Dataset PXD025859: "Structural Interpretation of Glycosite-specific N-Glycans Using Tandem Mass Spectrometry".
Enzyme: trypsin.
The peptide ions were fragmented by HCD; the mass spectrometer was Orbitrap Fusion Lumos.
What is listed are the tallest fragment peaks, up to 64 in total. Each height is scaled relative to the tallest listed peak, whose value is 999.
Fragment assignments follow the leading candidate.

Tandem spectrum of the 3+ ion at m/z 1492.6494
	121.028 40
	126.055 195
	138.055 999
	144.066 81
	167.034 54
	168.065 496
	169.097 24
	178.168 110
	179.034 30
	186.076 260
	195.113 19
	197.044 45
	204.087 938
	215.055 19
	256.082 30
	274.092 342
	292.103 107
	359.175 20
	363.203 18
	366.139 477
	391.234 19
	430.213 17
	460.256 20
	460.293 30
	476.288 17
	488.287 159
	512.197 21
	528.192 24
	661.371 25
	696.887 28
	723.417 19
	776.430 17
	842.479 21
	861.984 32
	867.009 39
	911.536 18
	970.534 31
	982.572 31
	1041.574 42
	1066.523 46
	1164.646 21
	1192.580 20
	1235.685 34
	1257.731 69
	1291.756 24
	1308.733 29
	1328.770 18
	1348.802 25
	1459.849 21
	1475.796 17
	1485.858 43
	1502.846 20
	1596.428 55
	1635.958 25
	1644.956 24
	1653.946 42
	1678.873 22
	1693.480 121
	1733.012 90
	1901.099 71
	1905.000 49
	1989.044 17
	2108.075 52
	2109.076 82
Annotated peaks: none
Proposed peptide: unidentified
Precursor neutral mass: 4474.926 Da